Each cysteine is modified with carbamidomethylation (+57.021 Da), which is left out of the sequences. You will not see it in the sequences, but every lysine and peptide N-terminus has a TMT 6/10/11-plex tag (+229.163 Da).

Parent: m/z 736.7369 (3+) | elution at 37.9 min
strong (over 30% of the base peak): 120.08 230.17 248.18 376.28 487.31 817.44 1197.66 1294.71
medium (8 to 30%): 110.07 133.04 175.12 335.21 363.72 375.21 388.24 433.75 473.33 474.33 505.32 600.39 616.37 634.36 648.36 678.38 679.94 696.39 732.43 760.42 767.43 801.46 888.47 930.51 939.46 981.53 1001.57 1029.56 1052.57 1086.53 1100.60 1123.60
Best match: GTVLCGPPPAVENASLIGAR
Posterior probability: 99%
PTMs: only the fixed ones | Precursor mass error: -2.1 ppm | Explained intensity: 55% | Backbone bonds with an ion: 13 of 19 | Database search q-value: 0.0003 | Protein match: Neurocan core protein (NCAN, O14594) | Location: 1211-1230 | Organism: Homo sapiens | Residues the ladder does not order: G1-T2, N13-A14, S15-A19
Peak identities: 817.44 = b6; 230.17 = intact tag; 487.31 = b3; 1197.66 = y12; 1294.71 = y13; 600.39 = b4; 760.42 = b5; 335.21 = y7-18^2+; 930.51 = y9; 133.04 = immonium C(cam); 801.46 = y8; 696.39 = y14^2+; 388.24 = b2; 1029.56 = y10; 616.37 = y6; 1100.60 = y11; 175.12 = y1; 732.43 = a5

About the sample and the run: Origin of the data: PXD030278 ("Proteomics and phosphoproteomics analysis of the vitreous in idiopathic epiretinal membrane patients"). Organism of origin: Homo sapiens. Sample details: material: vitreous humor. Protease: trypsin. Mass spectrometer Orbitrap Exploris 480, fragmentation HCD.